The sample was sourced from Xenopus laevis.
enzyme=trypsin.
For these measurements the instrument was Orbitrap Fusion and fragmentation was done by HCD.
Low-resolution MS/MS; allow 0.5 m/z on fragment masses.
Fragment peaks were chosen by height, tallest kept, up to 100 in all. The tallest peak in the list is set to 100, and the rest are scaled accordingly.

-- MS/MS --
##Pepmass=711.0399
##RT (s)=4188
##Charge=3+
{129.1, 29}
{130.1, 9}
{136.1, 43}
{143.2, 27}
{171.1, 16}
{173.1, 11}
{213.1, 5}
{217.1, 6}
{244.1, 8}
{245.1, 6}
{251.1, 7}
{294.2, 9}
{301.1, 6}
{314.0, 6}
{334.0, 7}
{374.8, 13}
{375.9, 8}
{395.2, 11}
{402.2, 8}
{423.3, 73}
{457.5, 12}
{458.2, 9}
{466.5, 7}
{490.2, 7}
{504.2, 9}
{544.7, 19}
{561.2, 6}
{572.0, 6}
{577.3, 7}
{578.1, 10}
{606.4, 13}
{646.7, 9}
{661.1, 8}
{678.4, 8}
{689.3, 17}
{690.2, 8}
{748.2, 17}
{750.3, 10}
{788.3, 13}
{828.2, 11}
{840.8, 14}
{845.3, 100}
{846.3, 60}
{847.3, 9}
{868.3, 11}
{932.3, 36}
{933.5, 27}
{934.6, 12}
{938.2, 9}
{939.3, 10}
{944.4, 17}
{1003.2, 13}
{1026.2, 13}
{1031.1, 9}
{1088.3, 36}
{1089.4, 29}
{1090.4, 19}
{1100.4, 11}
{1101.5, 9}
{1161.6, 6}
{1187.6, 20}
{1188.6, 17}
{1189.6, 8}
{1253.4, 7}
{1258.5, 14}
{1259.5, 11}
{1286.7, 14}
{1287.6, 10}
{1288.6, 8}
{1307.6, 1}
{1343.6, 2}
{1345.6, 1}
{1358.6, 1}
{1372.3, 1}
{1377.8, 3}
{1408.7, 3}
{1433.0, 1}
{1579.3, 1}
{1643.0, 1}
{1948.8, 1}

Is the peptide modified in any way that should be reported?
No.

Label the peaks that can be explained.
504.2 is y5, 748.2 is y7, 374.8 is y7^2, 845.3 is y8, 423.3 is y8^2, 944.4 is y9, 1100.4 is y11, 1343.6 is y14, 490.2 is b4, 561.2 is b5, 689.3 is b6, 788.3 is b7, 932.3 is b9, 1088.3 is b11, 544.7 is b11^2, 1187.6 is b12, 1286.7 is b13, 828.2 is y8-NH3, 129.1 is a1, 690.2 is b6 isotope, 846.3 is y8 isotope, 933.5 is b9 isotope, 1089.4 is b11 isotope, 1101.5 is y11 isotope, 1188.6 is b12 isotope, 1287.6 is b13 isotope

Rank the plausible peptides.
1. RAFDAQVSGVGVVPPFSANGR (confidence 0.99)

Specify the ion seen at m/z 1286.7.
For m/z 1286.7, the assignment is b13: the first 13 residues (RAFDAQVSGVGVV), charge 1+.